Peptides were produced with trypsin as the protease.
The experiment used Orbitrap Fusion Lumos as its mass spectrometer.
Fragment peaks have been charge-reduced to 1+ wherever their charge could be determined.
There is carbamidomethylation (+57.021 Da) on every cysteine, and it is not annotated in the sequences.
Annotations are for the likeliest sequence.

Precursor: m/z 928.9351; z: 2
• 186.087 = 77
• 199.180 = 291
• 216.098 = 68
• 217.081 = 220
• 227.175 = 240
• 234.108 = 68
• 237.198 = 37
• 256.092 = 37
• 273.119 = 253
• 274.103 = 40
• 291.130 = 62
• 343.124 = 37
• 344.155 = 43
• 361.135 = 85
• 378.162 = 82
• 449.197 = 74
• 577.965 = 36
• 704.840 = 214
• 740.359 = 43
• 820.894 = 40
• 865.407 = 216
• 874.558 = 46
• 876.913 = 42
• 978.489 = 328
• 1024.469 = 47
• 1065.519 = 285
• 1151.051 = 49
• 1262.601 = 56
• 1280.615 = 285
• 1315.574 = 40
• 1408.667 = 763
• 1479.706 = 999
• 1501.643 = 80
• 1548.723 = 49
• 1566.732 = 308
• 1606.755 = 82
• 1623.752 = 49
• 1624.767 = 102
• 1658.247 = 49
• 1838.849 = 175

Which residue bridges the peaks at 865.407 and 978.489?
The gap comes to 113.082. The residue that fits is leucine or isoleucine (L/I), residue mass 113.084.

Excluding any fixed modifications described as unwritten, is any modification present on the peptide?
Negative.

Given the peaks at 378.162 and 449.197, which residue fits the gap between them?
A difference of 71.035 is observed; it matches alanine (A), residue mass 71.037.

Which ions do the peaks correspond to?
internal GQ = 186.087 | a2 = 199.180 | y2-H2O = 216.098 | y2-NH3 = 217.081 | b2 = 227.175 | y2 = 234.108 | y3-H2O = 273.119 | y3-NH3 = 274.103 | y3 = 291.130 | internal SQQ = 344.155 | y4-NH3 = 361.135 | y4 = 378.162 | y5 = 449.197 | b13++ = 704.840 | b14++ = 740.359 | b8 = 865.407 | b9 = 978.489 | b10 = 1065.519 | b12-H2O = 1262.601 | b12 = 1280.615 | y13 = 1315.574 | b13 = 1408.667 | b14 = 1479.706 | y15 = 1501.643 | b15-H2O = 1548.723 | b15 = 1566.732 | b16-NH3 = 1606.755 | b16 = 1623.752

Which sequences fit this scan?
LLEGEDAHLSSQQASGQS (near certain, 99%)

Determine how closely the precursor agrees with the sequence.
Taking 928.9347 as the calculated m/z, the error equals +0.5 ppm.

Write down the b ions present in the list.
b2, b8, b9, b10, b12, b13, b14, b15 and b16.

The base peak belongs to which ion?
Peak m/z 1479.706 -> b14: the first 14 residues (LLEGEDAHLSSQQA), charge 1+.